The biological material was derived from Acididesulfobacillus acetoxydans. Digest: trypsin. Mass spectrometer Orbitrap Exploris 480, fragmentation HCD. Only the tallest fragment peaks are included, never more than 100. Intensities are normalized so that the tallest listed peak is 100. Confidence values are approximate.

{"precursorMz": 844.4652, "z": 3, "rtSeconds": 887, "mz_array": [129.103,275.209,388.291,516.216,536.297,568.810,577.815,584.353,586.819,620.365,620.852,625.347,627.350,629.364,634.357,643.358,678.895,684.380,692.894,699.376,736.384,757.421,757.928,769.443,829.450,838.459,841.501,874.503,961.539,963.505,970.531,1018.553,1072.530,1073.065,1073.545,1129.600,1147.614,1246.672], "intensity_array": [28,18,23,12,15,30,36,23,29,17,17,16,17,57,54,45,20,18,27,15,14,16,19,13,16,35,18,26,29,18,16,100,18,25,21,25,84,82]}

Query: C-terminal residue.
Lysine, i.e. K.

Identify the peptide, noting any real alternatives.
QVRVTKEETTIVEGSGQTAEIKK
Estimated confidence: firm
Other contenders: none close

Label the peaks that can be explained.
129.103 -> y1-H2O, 275.209 -> y2, 388.291 -> y3, 536.297 -> b9 2+, 577.815 -> b10-H2O 2+, 584.353 -> b5, 586.819 -> b10 2+, 634.357 -> b11-H2O 2+, 643.358 -> b11 2+, 684.380 -> b12-NH3 2+, 692.894 -> b12 2+, 757.421 -> b13 2+, 757.928 -> b13 2+ 13C, 829.450 -> b15 2+, 838.459 -> p-H2O 3+, 841.501 -> b7, 874.503 -> y8, 961.539 -> y9, 963.505 -> b18-H2O 2+, 970.531 -> b8, 1018.553 -> y10, 1072.530 -> b20 2+, 1129.600 -> y11-H2O, 1147.614 -> y11, 1246.672 -> y12

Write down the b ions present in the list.
b5, b7, b8, b9, b10, b11, b12, b13, b15 and b20.

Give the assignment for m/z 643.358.
m/z 643.358 is due to b11 2+, that is, the first 11 residues (QVRVTKEETTI), charge 2+.

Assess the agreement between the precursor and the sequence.
Computed m/z 844.4607, giving +5.3 ppm error.

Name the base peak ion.
The identity of the m/z 1018.553 peak is y10: the last 10 residues (GSGQTAEIKK), charge 1+.